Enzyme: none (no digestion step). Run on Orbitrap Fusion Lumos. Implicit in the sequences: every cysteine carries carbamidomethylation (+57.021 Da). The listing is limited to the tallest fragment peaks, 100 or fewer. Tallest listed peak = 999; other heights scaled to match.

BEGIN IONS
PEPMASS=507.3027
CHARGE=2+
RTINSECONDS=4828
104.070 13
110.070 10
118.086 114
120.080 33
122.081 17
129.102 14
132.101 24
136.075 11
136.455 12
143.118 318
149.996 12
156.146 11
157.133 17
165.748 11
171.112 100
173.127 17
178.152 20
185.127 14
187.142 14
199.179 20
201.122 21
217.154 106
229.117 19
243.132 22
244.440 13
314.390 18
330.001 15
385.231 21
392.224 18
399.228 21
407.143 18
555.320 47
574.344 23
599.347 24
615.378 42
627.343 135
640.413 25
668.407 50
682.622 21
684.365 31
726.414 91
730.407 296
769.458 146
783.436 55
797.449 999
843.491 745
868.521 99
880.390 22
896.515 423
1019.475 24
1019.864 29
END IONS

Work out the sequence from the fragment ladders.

With a charge of 2+, the precursor at m/z 507.3027 amounts to 1012.591 Da as a neutral molecule.

y series, read from the C-terminus, beginning at water plus a proton (19.018):
y1 118.086: +99.068 = V
y2 217.154: +99.068 = V
y(n) 615.378: +398.224 = residues not identified by this step
y(n) 730.407: +115.029 = D
y(n) 843.491: +113.084 = L/I
Remaining mass between the last y ion and MH+: 170.11 = maybe A + V, or G + L/I; order not shown

Take a proton (1.007) as the start and read the b series from the N-terminus:
b2 171.112: +170.105 = maybe A + V, or G + L/I; order not shown
b(n) 555.320: +384.208 = residues not identified by this step
b(n) 668.407: +113.087 = L/I
b(n) 797.449: +129.042 = E
b(n) 896.515: +99.066 = V
From the final b ion to the full peptide (MH+, water subtracted): 99.07 = V

b 555.320 plus y 615.378 differs from the neutral mass plus two protons by 156.09 = R

Reading, N- to C-terminus: [gap 170.105]LDRLEVV (unresolved stretches are given as masses). L = Leu or Ile.

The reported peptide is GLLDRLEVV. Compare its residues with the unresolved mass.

The gap of 170.105 is GL, calculated 170.106.
The whole peptide comes to 1012.592 Da, against 1012.591 measured.

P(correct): 0.99
Matched peaks: 797.449: b7 | 843.491: y7 | 896.515: b8 | 143.118: a2 | 730.407: y6 | 769.458: a7 | 118.086: y1 | 217.154: y2 | 171.112: b2 | 868.521: a8 | 668.407: b6 | 555.320: b5 | 615.378: y5 | 640.413: a6 | 243.132: int LE | 201.122: int LD-CO | 229.117: int LD